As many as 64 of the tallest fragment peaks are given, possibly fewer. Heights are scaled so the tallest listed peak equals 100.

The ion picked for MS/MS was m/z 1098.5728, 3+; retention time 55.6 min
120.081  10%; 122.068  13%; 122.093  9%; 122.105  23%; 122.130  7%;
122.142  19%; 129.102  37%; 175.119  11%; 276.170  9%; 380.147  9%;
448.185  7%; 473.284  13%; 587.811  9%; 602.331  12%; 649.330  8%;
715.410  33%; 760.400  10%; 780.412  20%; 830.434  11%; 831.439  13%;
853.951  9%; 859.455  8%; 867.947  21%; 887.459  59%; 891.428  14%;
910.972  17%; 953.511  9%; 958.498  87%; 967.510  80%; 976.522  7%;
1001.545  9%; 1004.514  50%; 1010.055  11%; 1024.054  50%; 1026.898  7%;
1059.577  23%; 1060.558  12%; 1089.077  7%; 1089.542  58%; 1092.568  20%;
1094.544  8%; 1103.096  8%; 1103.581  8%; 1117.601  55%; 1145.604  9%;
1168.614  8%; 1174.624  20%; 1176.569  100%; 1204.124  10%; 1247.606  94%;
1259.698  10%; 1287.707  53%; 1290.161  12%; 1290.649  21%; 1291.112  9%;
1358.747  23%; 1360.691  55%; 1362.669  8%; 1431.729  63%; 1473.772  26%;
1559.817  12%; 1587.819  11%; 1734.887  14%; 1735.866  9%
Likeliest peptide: SEYIRNQILGIADNFKALASMAGDIEQVAR, 0.99
Modifications: none; Chemical formula: C143H233N41O46S; Calculated monoisotopic mass: 3292.6874 Da; Mass error: +2.8 ppm; Backbone bonds with an ion: 23 of 29; From protein: Phosphoheptose isomerase (gmhA, B2UNE0); Position in protein: 2-31; Taxon: Akkermansia muciniphila; Stretches of unproven order: S1-Y3, I4-R5, N6-Q7, Q27-A29
Peak labels: 120.081: imm(F), 175.119: y1, 276.170: int FK, 380.147: b3, 448.185: int ADNF, 473.284: y4, 587.811: b10++, 602.331: y5, 649.330: b5, 715.410: y6, 780.412: y15++, 830.434: y7, 853.951: y16++, 867.947: b15++, 887.459: y8, 891.428: b7, 910.972: y17++, 958.498: y9, 967.510: b17++, 976.522: a8, 1004.514: b8, 1024.054: b18++, 1059.577: b19++, 1060.558: y20++, 1089.542: y10, 1092.568: p-H2O+++, 1103.096: b20++, 1117.601: b9, 1145.604: y22++, 1168.614: b21++, 1174.624: b10, 1176.569: y11, 1204.124: b22++, 1247.606: y12, 1287.707: b11, 1290.161: b24++, 1358.747: b12, 1360.691: y13, 1431.729: y14, 1473.772: b13, 1559.817: y15, 1587.819: b14, 1734.887: b15

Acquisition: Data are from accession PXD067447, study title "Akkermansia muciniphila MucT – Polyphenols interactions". This one is from Akkermansia muciniphila ATCC BAA-835. Proteins were subjected to digestion with trypsin. Acquisition: HCD on Orbitrap Exploris 480.